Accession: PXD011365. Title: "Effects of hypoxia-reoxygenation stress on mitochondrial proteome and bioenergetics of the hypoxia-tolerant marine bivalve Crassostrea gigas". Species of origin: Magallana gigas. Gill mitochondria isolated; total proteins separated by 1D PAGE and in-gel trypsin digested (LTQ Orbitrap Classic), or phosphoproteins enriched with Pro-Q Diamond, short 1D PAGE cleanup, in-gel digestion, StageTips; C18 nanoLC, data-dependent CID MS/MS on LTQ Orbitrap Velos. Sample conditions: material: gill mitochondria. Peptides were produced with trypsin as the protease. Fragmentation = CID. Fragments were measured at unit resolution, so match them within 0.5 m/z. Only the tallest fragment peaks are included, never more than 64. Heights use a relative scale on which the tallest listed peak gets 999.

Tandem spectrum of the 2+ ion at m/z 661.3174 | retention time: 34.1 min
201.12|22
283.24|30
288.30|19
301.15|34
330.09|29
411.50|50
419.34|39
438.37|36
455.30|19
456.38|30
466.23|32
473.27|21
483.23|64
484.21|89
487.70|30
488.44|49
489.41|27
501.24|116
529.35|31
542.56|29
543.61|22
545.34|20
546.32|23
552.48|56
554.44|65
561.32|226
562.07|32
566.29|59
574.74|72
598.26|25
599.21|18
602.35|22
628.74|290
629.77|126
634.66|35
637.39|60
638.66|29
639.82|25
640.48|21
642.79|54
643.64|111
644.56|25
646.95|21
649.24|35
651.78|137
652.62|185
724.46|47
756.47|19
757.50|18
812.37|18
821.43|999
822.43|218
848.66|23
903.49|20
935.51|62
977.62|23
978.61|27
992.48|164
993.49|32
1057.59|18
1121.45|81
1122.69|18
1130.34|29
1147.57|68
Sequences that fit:
- SIEGNPSAM[Oxidation]MIR (95%)
Modified residues: oxidation on M9; Molecular formula: C53H92N16O19S2; Explained intensity: 60%; Cleavages seen: 10 of 11; Residues whose order the peaks leave open: S1-I2
Explained peaks:
201.12|22 = b2
283.24|30 = ?
288.30|19 = y2
301.15|34 = ?
330.09|29 = b3
411.50|50 = ?
419.34|39 = y3
438.37|36 = ?
455.30|19 = ?
456.38|30 = ?
466.23|32 = ?
473.27|21 = a5
483.23|64 = b5-H2O
484.21|89 = b5-NH3
487.70|30 = ?
488.44|49 = ?
489.41|27 = ?
501.24|116 = b5
529.35|31 = ?
542.56|29 = ?
543.61|22 = ?
545.34|20 = ?
546.32|23 = ?
552.48|56 = ?
554.44|65 = ?
561.32|226 = y10²⁺
562.07|32 = ?
566.29|59 = y4
574.74|72 = ?
598.26|25 = b6
599.21|18 = ?
602.35|22 = ?
628.74|290 = ?
629.77|126 = ?
634.66|35 = ?
637.39|60 = y5
638.66|29 = ?
639.82|25 = ?
640.48|21 = ?
642.79|54 = ?
643.64|111 = ?
644.56|25 = ?
646.95|21 = ?
649.24|35 = ?
651.78|137 = ?
652.62|185 = precursor-H2O²⁺
724.46|47 = y6
756.47|19 = b8
757.50|18 = ?
812.37|18 = ?
821.43|999 = y7
822.43|218 = y7 13C
848.66|23 = ?
903.49|20 = b9
935.51|62 = y8
977.62|23 = ?
978.61|27 = ?
992.48|164 = y9
993.49|32 = y9 13C
1057.59|18 = ?
1121.45|81 = y10
1122.69|18 = ?
1130.34|29 = ?
1147.57|68 = b11